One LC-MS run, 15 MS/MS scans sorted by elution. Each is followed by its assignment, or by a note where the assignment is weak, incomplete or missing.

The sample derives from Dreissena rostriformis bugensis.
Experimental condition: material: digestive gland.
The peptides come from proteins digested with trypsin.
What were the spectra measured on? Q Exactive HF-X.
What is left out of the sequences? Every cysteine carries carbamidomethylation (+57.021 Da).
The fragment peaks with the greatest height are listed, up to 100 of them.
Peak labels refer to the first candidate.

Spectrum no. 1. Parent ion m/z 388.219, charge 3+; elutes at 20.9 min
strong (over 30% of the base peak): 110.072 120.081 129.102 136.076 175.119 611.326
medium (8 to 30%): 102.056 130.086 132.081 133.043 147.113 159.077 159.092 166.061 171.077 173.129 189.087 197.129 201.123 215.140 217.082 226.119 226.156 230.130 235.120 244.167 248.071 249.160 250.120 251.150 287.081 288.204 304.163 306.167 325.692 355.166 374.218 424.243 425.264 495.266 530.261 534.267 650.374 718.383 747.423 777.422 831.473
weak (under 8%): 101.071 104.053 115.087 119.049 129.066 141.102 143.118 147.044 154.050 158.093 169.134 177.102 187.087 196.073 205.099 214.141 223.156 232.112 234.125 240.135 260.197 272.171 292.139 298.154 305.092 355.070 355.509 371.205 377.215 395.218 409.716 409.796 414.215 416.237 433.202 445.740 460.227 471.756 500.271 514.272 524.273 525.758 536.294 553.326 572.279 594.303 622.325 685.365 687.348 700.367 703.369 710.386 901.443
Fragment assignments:
- 175.119: y1
- 288.204: y2
- 425.264: y3
- 553.326: y4
- 650.374: y5
- 325.692: y5++
- 747.423: y6
- 374.218: y6++
- 414.215: b3
- 158.093: y1-NH3
- 536.294: y4-NH3
- 249.160: a2
- 101.071: imm(Q)
- 110.072: imm(H)
- 136.076: imm(Y)
Call: YLHPPQHLR as its M+2 isotope 0.99
Modified residues: none
Elemental formula: C54H81N17O12
Backbone bonds with an ion: 6 of 8

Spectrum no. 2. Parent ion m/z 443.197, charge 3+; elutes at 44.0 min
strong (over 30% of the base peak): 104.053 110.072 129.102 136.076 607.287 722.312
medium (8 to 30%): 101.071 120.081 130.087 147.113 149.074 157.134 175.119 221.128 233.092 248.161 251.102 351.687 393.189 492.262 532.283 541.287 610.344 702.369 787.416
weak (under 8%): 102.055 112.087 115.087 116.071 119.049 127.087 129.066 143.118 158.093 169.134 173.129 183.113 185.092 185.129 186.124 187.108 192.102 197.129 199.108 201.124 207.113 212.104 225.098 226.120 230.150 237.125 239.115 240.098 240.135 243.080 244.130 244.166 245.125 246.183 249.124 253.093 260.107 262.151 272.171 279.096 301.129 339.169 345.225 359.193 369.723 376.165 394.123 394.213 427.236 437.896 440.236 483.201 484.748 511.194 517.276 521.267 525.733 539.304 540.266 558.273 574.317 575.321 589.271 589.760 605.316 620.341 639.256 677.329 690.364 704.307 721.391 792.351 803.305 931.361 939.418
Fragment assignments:
- 147.113: y1
- 248.161: y2
- 540.266: y4
- 677.329: y5
- 339.169: y5++
- 792.351: y6
- 939.418: y7
- 260.107: b2
- 129.102: y1-H2O
- 130.087: y1-NH3
- 230.150: y2-H2O
- 116.071: y2-NH3++
- 359.193: y3-H2O
- 525.733: y8-NH3++
- 589.271: y9-H2O++
- 589.760: y9-NH3++
- 243.080: b2-NH3
- 101.071: imm(Q)
- 102.055: imm(E)
- 104.053: imm(M)
- 110.072: imm(H)
- 120.081: imm(F)
- 136.076: imm(Y)
Call: MQQFDHYETK as its M+1 isotope 0.99
Modified residues: none
Elemental formula: C58H83N15O19S
Backbone bonds with an ion: 7 of 9

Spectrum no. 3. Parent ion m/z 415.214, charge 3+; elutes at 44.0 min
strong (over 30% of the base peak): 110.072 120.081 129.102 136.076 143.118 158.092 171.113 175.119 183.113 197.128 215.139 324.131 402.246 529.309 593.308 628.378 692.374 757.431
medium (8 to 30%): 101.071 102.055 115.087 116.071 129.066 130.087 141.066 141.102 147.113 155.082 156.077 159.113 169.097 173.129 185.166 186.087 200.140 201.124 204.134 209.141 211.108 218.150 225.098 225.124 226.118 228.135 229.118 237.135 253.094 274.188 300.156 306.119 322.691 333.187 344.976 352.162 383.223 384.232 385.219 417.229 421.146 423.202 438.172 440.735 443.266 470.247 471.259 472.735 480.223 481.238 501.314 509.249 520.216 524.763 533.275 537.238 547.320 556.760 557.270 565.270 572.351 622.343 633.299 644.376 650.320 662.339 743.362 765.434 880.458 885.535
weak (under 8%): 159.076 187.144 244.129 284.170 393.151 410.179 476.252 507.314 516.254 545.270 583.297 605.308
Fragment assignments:
- 175.119: y1
- 333.187: y3
- 480.223: y4
- 593.308: y5
- 692.374: y6
- 472.735: y8++
- 565.270: y10++
- 228.135: b2
- 650.320: b6
- 158.092: y1-NH3
- 529.309: y5-CH4SO
- 628.378: y6-CH4SO
- 765.434: y7-CH4SO
- 880.458: y8-CH4SO
- 440.735: y8-CH4SO++
- 533.275: y10-CH4SO++
- 556.760: y10-NH3++
- 211.108: b2-NH3
- 633.299: b6-NH3
- 200.140: a2
- 324.131: internal ADH
- 352.162: internal DHV
- 423.202: internal ADHV
- 438.172: internal NADH
- 110.072: imm(H)
Call: LNADHVIM[Oxidation]GTR as its M+1 isotope 0.99
Modified residues: oxidation on M8
Elemental formula: C51H87N17O17S
Backbone bonds with an ion: 8 of 10

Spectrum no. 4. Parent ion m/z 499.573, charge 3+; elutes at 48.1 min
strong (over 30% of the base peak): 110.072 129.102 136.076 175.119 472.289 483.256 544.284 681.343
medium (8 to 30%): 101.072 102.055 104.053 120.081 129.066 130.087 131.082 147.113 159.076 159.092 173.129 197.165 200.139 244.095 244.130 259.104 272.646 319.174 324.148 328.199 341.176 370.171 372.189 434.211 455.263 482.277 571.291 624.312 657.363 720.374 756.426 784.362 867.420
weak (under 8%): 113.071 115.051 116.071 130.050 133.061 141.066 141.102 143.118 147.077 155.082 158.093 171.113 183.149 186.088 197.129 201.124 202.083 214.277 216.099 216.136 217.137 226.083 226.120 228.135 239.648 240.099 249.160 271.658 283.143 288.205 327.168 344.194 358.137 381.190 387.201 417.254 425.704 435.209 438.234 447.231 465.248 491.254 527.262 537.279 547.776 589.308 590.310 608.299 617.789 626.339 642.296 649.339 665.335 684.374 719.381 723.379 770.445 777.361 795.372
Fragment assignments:
- 175.119: y1
- 319.174: y3
- 447.231: y4
- 544.284: y5
- 272.646: y5++
- 681.343: y6
- 341.176: y6++
- 867.420: y7
- 434.211: y7++
- 547.776: y9++
- 159.076: b2
- 617.789: b11++
- 158.093: y1-NH3
- 527.262: y5-NH3
- 425.704: y7-NH3++
- 141.066: b2-H2O
- 131.082: a2
- 358.137: internal NEN
- 370.171: internal PQGS
- 101.072: imm(Q)
- 102.055: imm(E)
- 110.072: imm(H)
- 159.092: imm(W)
Call: ASNENLWHPQGSR as its M+1 isotope 0.99
Modified residues: none
Elemental formula: C63H94N22O21
Backbone bonds with an ion: 9 of 12

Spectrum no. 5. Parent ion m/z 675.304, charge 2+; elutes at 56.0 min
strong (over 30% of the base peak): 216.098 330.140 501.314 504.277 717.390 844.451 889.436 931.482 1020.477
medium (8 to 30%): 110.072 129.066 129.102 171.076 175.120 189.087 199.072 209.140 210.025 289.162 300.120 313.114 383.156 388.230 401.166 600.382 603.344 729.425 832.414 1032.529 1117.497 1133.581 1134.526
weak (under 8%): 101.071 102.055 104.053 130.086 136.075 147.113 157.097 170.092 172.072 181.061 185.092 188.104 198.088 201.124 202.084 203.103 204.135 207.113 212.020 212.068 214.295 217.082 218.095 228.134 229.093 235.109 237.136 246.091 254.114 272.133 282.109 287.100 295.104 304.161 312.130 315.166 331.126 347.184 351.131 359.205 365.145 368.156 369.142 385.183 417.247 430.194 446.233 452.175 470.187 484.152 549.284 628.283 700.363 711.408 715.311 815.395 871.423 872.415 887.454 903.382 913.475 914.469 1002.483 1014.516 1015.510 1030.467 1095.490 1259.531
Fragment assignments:
- 175.120: y1
- 304.161: y2
- 417.247: y3
- 504.277: y4
- 603.344: y5
- 717.390: y6
- 832.414: y7
- 889.436: y8
- 1020.477: y9
- 1134.526: y10
- 216.098: b2
- 330.140: b3
- 700.363: y6-NH3
- 815.395: y7-NH3
- 871.423: y8-H2O
- 872.415: y8-NH3
- 1117.497: y10-NH3
- 198.088: b2-H2O
- 199.072: b2-NH3
- 312.130: b3-H2O
- 313.114: b3-NH3
- 188.104: a2
- 201.124: internal SL
- 218.095: internal NM-CO
- 229.093: internal NN
- 246.091: internal NM
- 287.100: internal GN[Deamidated]N
- 102.055: imm(E)
- 104.053: imm(M)
Call: TNNMGN[Deamidated]NVSLER 0.90
Modified residues: deamidation on N6
Elemental formula: C52H88N18O22S
Backbone bonds with an ion: 10 of 11

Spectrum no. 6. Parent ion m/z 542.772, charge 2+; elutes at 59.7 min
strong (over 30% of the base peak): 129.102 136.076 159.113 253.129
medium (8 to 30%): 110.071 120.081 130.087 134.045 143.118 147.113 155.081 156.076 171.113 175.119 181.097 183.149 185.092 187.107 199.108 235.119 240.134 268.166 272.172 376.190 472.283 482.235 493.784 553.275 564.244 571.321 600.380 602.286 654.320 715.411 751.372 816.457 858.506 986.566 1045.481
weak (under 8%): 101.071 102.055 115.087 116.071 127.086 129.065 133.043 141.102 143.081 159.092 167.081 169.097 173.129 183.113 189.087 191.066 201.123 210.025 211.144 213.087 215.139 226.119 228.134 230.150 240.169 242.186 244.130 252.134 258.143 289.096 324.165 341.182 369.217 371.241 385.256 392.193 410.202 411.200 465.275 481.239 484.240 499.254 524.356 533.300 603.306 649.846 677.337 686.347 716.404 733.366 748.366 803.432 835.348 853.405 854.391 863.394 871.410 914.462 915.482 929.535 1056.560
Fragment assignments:
- 156.076: y1
- 253.129: y2
- 324.165: y3
- 411.200: y4
- 482.235: y5
- 553.275: y6
- 654.320: y7
- 751.372: y8
- 376.190: y8++
- 171.113: b2
- 603.306: b6
- 235.119: y2-H2O
- 733.366: y8-H2O
- 143.118: a2
- 226.119: internal TAA-H2O
- 244.130: internal TAA
- 341.182: internal PTAA
- 499.254: internal PTAASA
- 110.071: imm(H)
- 136.076: imm(Y)
Call: IGYPTAASAPH 0.99
Modified residues: none
Elemental formula: C49H73N13O15
Backbone bonds with an ion: 9 of 10

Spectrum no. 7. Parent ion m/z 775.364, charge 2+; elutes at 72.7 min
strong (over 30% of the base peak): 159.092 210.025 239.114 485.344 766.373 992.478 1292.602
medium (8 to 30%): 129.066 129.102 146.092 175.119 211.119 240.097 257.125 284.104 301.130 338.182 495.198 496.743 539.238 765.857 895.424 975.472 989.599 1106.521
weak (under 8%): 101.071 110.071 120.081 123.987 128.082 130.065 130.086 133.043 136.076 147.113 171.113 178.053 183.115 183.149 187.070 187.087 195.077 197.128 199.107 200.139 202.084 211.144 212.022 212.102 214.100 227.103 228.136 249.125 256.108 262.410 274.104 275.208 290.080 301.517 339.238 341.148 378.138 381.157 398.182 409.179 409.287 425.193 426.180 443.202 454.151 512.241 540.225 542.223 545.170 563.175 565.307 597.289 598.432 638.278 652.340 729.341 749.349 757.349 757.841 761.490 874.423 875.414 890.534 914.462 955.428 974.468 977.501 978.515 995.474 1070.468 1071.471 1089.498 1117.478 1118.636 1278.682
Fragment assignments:
- 175.119: y1
- 338.182: y2
- 565.307: y4
- 652.340: y5
- 895.424: y7
- 992.478: y8
- 496.743: y8++
- 1106.521: y9
- 1292.602: y10
- 257.125: b2
- 443.202: b3
- 749.349: y6-NH3
- 974.468: y8-H2O
- 1089.498: y9-NH3
- 239.114: b2-H2O
- 240.097: b2-NH3
- 425.193: b3-H2O
- 426.180: b3-NH3
- 539.238: b4-H2O
- 540.225: b4-NH3
- 101.071: a1
- 765.857: precursor-H2O++
- 199.107: internal PE-CO
- 200.139: internal NI-CO
- 202.084: internal NS
- 212.102: internal NP
- 227.103: internal PE
- 228.136: internal NI
- 301.130: internal WN
- 398.182: internal WNP
- 542.223: internal PENSN
- 136.076: imm(Y)
- 159.092: imm(W)
- 975.472: y8-H2O 13C
Call: QQWNPENSNIYR as its M+1 isotope 0.99
Modified residues: none
Elemental formula: C67H97N21O22
Backbone bonds with an ion: 8 of 11

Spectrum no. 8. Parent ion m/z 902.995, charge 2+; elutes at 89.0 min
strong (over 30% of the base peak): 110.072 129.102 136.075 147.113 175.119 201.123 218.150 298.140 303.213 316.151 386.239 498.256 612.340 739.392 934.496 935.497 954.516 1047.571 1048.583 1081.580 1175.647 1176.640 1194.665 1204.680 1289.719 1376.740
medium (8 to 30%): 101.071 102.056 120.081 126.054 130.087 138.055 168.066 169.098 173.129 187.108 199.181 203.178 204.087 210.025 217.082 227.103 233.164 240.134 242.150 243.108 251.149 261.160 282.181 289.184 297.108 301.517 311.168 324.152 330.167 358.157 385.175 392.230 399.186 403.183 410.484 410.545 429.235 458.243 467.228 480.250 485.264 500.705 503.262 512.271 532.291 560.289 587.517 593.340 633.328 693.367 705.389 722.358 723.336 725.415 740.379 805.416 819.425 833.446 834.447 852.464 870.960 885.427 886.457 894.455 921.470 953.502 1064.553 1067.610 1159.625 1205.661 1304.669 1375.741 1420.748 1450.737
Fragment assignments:
- 175.119: y1
- 303.213: y2
- 532.291: y4
- 633.328: y5
- 833.446: y7
- 934.496: y8
- 1047.571: y9
- 1175.647: y10
- 1375.741: y12
- 187.108: b2
- 316.151: b3
- 429.235: b4
- 169.098: b2-H2O
- 298.140: b3-H2O
- 498.256: b5-H2O
- 739.392: b7-H2O
- 740.379: b7-NH3
- 954.516: b9-NH3
- 330.167: internal SEL
- 101.071: imm(Q)
- 102.056: imm(E)
- 834.447: y7 13C
- 935.497: y8 13C
- 1048.583: y9 13C
- 1376.740: y12 13C
Call: VSELSIQITSITNDKR as its M+1 isotope 0.95
Modified residues: none
Elemental formula: C76H134N22O28
Backbone bonds with an ion: 11 of 15

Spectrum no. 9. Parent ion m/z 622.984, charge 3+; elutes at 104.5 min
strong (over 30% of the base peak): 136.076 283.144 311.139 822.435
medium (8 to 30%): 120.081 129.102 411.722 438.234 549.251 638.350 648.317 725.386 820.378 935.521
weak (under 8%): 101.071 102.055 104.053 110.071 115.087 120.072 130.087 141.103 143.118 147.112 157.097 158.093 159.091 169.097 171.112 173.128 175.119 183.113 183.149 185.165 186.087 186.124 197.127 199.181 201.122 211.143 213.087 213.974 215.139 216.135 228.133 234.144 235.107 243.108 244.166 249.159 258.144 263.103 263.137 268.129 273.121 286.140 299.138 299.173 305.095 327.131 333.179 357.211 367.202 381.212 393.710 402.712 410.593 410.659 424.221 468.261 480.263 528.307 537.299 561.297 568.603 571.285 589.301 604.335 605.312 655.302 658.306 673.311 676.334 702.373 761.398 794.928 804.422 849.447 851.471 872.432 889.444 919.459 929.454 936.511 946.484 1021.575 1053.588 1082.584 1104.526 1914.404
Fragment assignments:
- 147.112: y1
- 333.179: y3
- 549.251: y5
- 648.317: y6
- 761.398: y7
- 381.212: y7++
- 946.484: y9
- 673.311: b6
- 820.378: b7
- 919.459: b8
- 1104.526: b10
- 702.373: b13++
- 129.102: y1-H2O
- 130.087: y1-NH3
- 258.144: y2-H2O
- 872.432: y8-NH3
- 929.454: y9-NH3
- 120.081: b2-H2O++
- 655.302: b6-H2O
- 101.071: imm(Q)
- 102.055: imm(E)
Call: KQDVDSFVGQLVSEGEK as its M+2 isotope 0.90
Modified residues: none
Elemental formula: C80H129N21O30
Backbone bonds with an ion: 9 of 16

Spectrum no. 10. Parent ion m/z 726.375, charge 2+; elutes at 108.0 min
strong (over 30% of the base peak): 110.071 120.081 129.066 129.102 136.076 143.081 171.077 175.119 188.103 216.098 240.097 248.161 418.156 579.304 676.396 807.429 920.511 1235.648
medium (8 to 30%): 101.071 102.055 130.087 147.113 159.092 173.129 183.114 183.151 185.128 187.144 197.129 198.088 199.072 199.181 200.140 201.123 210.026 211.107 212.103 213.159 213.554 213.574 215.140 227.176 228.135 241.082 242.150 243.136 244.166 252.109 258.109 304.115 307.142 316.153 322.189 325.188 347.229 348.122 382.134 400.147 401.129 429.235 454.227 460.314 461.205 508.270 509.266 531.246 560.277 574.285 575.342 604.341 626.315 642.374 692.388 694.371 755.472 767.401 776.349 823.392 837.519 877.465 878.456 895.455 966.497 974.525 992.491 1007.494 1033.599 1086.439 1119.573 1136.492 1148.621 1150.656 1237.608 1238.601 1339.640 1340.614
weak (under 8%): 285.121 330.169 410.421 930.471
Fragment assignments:
- 147.113: y1
- 248.161: y2
- 347.229: y3
- 460.314: y4
- 575.342: y5
- 676.396: y6
- 807.429: y7
- 920.511: y8
- 1033.599: y9
- 1148.621: y10
- 1235.648: y11
- 216.098: b2
- 418.156: b4
- 531.246: b5
- 129.102: y1-H2O
- 130.087: y1-NH3
- 198.088: b2-H2O
- 199.072: b2-NH3
- 285.121: b3-H2O
- 400.147: b4-H2O
- 401.129: b4-NH3
- 626.315: b6-H2O
- 188.103: a2
- 304.115: internal TSD
- 316.153: internal SDI
- 330.169: internal TDL
- 348.122: internal MTD
- 429.235: internal SDIL
- 461.205: internal LMTD
Call: NTSDILMTDLVTK as its M+1 isotope 0.99
Modified residues: none
Elemental formula: C61H107N15O23S
Backbone bonds with an ion: 11 of 12

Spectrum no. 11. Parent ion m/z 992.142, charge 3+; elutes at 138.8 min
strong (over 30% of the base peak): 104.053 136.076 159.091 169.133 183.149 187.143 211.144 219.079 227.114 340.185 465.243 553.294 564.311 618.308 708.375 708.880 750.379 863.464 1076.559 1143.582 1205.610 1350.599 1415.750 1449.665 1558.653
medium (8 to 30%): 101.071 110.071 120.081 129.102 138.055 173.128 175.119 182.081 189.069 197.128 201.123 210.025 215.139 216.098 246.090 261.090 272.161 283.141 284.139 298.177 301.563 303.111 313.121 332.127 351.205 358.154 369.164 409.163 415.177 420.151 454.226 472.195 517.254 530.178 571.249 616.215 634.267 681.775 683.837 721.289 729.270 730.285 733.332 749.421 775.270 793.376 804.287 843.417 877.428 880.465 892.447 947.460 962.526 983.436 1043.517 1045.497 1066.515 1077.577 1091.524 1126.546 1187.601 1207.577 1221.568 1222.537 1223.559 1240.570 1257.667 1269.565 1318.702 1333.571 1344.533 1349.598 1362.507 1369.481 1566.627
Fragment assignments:
- 351.205: y3
- 465.243: y5
- 564.311: y6
- 750.379: y8
- 863.464: y9
- 962.526: y10
- 1076.559: y11
- 1205.610: y12
- 1318.702: y13
- 1415.750: y14
- 708.375: y14++
- 681.775: b12++
- 730.285: b13++
- 1558.653: b14
- 129.102: y1-H2O
- 1187.601: y12-H2O
- 1449.665: y27-H2O++
- 1344.533: b12-H2O
- 721.289: b13-H2O++
- 298.177: internal TPV
- 340.185: internal PIE
- 454.226: internal PIEN
- 553.294: internal PIENV
- 110.071: imm(H)
- 120.081: imm(F)
- 708.880: y14++ 13C
Call: GSNTCEVHFDNTPVPIENVLGEVGGGFK as its M+1 isotope 0.90
Modified residues: only the fixed ones
Elemental formula: C129H197N35O44S
Backbone bonds with an ion: 12 of 27

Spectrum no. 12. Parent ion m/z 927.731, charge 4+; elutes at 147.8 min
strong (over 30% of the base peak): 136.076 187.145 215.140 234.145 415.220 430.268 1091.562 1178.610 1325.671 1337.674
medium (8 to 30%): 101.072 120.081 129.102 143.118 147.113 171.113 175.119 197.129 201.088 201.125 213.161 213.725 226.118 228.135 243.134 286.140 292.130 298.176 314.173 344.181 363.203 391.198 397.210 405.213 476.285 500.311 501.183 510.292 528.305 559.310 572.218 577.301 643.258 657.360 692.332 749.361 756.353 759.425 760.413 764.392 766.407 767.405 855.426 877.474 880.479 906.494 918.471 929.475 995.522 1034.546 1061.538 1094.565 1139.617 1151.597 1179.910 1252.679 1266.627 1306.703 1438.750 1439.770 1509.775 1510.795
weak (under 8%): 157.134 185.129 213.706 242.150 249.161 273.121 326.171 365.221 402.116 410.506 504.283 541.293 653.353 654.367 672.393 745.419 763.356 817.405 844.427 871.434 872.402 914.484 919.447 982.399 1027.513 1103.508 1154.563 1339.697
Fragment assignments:
- 175.119: y1
- 653.353: y5
- 767.405: y6
- 880.479: y7
- 995.522: y8
- 1094.565: y9
- 1151.597: y10
- 1266.627: y11
- 1337.674: y12
- 764.392: y20+++
- 171.113: b2
- 228.135: b3
- 391.198: b4
- 504.283: b5
- 143.118: a2
- 363.203: a4
- 476.285: a5
- 101.072: imm(Q)
- 136.076: imm(Y)
Call: VAGYLGEVLDDQRDKLQENLIAN[Deamidated]GVDLNTYLTR as its M+1 isotope 0.90
Modified residues: deamidation on N23
Elemental formula: C161H260N44O56
Backbone bonds with an ion: 14 of 32

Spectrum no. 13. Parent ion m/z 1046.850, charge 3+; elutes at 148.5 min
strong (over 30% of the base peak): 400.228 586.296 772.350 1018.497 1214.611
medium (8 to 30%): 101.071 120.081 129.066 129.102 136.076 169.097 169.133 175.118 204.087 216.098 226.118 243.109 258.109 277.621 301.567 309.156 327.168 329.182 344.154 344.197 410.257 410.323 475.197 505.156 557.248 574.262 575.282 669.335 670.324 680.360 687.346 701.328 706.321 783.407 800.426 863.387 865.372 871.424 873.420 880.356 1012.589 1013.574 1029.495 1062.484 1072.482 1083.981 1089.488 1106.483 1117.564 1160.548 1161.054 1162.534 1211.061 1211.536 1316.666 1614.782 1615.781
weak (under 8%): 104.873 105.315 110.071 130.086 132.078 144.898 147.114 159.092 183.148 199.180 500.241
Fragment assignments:
- 175.118: y1
- 400.228: y4
- 586.296: y6
- 701.328: y7
- 772.350: y8
- 871.424: y9
- 1018.497: y10
- 1117.564: y11
- 1214.611: y12
- 1614.782: y16
- 216.098: b2
- 344.154: b3
- 475.197: b4
- 574.262: b5
- 687.346: b6
- 800.426: b7
- 557.248: b5-NH3
- 669.335: b6-H2O
- 670.324: b6-NH3
- 783.407: b7-NH3
- 129.066: internal AG
- 169.097: internal PA
- 226.118: internal QP
- 243.109: internal NQ
- 327.168: internal PAGT
- 344.197: internal MVL
- 575.282: internal PAGTFT
- 101.071: imm(Q)
- 120.081: imm(F)
- 1615.781: y16 13C
Call: TNQMVLIPAGTFTM[Oxidation]GTNQPVFVADGEGPAR as its M+3 isotope 0.75 / TNQMVLIP[Oxidation]AGTFTMGTNQPVFVADGEGPAR as its M+3 isotope 0.25
Too few site-determining ions to place the modification firmly.

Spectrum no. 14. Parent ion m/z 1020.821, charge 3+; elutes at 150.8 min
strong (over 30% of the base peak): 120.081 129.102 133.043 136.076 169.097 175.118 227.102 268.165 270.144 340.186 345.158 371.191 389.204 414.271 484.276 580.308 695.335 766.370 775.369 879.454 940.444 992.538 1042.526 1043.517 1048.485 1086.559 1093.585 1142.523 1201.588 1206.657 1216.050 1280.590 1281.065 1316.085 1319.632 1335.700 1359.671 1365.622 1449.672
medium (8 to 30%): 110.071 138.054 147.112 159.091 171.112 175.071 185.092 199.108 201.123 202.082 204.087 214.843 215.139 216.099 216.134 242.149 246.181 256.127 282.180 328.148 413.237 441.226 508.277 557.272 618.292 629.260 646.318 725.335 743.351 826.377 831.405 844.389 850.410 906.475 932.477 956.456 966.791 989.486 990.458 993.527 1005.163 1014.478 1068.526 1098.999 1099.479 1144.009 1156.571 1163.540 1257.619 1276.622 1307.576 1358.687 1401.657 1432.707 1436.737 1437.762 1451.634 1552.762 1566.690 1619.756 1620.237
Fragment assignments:
- 147.112: y1
- 646.318: y5
- 775.369: y6
- 989.486: y8
- 1086.559: y9
- 1201.588: y10
- 1566.690: y13
- 1142.523: y19++
- 1216.050: y20++
- 175.071: b2
- 389.204: b4
- 129.102: y1-H2O
- 270.144: b3-H2O
- 371.191: b4-H2O
- 484.276: b5-H2O
- 110.071: imm(H)
- 120.081: imm(F)
- 136.076: imm(Y)
Call: SSLTIQFVEN[Deamidated]QFVDSYDPTIENTFHK 0.70 / SSLTIQFVENQ[Deamidated]FVDSYDPTIENTFHK 0.20

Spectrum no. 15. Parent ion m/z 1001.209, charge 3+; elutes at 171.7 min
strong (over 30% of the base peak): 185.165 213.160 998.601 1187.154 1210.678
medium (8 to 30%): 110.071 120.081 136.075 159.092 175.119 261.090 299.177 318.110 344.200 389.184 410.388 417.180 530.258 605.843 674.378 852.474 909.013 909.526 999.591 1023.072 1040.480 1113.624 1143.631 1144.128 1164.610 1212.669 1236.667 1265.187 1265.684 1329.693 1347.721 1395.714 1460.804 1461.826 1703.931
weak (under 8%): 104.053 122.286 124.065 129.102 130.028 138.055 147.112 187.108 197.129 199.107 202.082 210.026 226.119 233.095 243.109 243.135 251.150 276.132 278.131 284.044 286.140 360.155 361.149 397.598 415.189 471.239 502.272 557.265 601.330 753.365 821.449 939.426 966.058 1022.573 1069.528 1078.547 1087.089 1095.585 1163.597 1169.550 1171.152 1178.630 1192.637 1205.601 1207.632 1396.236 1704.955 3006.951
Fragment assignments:
- 175.119: y1
- 998.601: y9
- 1113.624: y10
- 1210.678: y11
- 605.843: y11++
- 1347.721: y12
- 674.378: y12++
- 1460.804: y13
- 1703.931: y16
- 852.474: y16++
- 909.013: y17++
- 1022.573: y19++
- 1143.631: y21++
- 1187.154: y22++
- 1236.667: y23++
- 1265.187: y24++
- 1329.693: y25++
- 213.160: b2
- 344.200: b3
- 530.258: b5
- 1178.630: y22-NH3++
- 185.165: a2
- 502.272: a5
- 187.108: internal VS
- 202.082: internal SN
- 233.095: internal ME-CO
- 243.109: internal NQ
- 243.135: internal EL
- 251.150: internal LH
- 261.090: internal ME
- 286.140: internal EGV
- 318.110: internal MEG
- 360.155: internal VME
- 417.180: internal VMEG
- 104.053: imm(M)
- 110.071: imm(H)
- 1023.072: y19++ 13C
- 1144.128: y21++ 13C
- 1265.684: y24++ 13C
Call: IVMEGVSNQNILGSVLHPN[Deamidated]GNIAELLLR 0.90 / IVMEGVSNQNILGSVLHPNGN[Deamidated]IAELLLR 0.05
Too few site-determining ions to place the modification firmly.
Modified residues: deamidation on N19
Elemental formula: C131H221N37O41S
Backbone bonds with an ion: 15 of 27